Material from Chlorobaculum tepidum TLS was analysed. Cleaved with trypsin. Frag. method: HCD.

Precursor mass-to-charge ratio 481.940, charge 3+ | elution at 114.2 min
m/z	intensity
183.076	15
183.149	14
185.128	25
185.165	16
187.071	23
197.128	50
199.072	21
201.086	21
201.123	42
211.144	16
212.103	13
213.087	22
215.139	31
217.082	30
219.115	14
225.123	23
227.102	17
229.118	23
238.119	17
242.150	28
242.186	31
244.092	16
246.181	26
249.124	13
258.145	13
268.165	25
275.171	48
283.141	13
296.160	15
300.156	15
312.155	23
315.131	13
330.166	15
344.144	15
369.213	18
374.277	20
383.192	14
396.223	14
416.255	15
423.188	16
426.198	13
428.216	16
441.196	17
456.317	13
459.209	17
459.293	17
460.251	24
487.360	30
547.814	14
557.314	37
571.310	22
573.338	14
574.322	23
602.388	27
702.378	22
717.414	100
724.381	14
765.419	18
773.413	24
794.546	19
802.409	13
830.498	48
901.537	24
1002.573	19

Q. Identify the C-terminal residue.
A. Lysine [K].

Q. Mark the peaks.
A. 246.181 (y2), 374.277 (y3), 487.360 (y4), 602.388 (y5), 717.414 (y6), 830.498 (y7), 901.537 (y8), 201.086 (b2), 557.314 (y10-NH3(2+)), 183.076 (b2-H2O), 296.160 (b3-H2O), 300.156 (int. AID), 344.144 (int. IDD)

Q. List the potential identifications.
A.
1) EALQTAIDDLKVK, 99%